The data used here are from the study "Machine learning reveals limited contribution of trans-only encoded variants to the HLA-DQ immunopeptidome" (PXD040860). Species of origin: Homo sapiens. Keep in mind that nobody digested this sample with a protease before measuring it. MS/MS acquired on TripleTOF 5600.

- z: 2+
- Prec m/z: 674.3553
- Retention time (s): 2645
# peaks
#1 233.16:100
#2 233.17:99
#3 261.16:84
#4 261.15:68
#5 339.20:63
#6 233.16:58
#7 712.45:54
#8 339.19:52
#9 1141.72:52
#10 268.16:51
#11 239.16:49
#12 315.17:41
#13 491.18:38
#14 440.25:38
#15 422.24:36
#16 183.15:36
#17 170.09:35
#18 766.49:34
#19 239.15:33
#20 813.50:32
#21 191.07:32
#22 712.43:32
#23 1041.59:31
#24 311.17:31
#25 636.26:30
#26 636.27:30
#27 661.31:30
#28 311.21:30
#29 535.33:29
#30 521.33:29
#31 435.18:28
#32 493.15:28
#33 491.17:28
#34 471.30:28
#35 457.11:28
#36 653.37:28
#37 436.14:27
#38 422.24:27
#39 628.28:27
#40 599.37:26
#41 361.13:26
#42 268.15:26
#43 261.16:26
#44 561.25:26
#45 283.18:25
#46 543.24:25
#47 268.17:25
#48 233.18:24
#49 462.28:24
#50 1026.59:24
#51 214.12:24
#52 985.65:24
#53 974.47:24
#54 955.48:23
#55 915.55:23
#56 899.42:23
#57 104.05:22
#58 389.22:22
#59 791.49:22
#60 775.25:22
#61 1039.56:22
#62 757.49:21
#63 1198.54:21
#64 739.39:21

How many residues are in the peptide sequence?
Residues: 13.

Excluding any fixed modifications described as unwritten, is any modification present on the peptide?
None.

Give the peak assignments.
[(104.05, "imm M"), (191.07, "y2"), (233.16, "a2"), (261.16, "b2"), (436.14, "y4"), (471.30, "b4"), (636.26, "y6"), (712.45, "b7"), (813.50, "b8"), (974.47, "y10"), (1026.59, "b10")]

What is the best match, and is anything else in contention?
FILPIGATVNMDG, 99%

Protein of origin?
Neutral amino acid transporter B(0) (SLC1A5, Q15758), residues 377 to 389; it is shared, with other genes numbering 1.

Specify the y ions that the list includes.
y2, y4, y6 and y10.

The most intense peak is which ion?
m/z 233.16 represents a2, namely the first 2 residues (FI), charge 1+, minus CO.

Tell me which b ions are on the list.
b2, b4, b7, b8 and b10.